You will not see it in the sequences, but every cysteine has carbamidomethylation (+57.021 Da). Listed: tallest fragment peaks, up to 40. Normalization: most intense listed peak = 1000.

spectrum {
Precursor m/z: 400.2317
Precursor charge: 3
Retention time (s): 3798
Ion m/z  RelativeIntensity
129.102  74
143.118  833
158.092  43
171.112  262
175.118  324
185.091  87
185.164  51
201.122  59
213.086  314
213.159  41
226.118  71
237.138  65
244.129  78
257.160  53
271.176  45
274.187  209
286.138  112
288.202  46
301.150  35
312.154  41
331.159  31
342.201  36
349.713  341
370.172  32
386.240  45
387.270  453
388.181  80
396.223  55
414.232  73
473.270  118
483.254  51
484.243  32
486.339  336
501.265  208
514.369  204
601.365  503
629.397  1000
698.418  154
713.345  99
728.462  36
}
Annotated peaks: 175.118 [y1], 274.187 [y2], 387.270 [y3], 486.339 [y4], 601.365 [y5], 698.418 [y6], 349.713 [y6++], 244.129 [b2], 331.159 [b3], 388.181 [b4], 501.265 [b5], 713.345 [b7], 158.092 [y1-NH3], 257.160 [y2-NH3], 226.118 [b2-H2O], 370.172 [b4-H2O], 483.254 [b5-H2O], 484.243 [b5-NH3], 473.270 [a5], 143.118 [int GI-CO], 171.112 [int GI], 185.091 [int PD-CO], 185.164 [int VL-CO], 213.086 [int PD], 213.159 [int VL], 312.154 [int PDV], 386.240 [int KSGI]
Peptide call: DKSGIPDVLVR
Certainty: secure, 99%
Modifications: none | Theoretical neutral mass: 1197.6717 Da | Mass error: +1.3 ppm | Intensity explained: 73% | Residues whose order the peaks leave open: D1-K2

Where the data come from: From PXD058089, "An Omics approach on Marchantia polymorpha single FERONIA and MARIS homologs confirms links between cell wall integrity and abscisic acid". The material is from Marchantia polymorpha. Experimental condition: run type: fraction series; material: thallus with rhizoids; pooled conditions: Tak-1, Tak-2, Mpfer-1, Mpmri-1; extract: strong cation exchange fractionation; fraction: SCX fraction 7. Enzyme: trypsin. The mass spectrometer used was Q Exactive Plus, with HCD as the fragmentation method.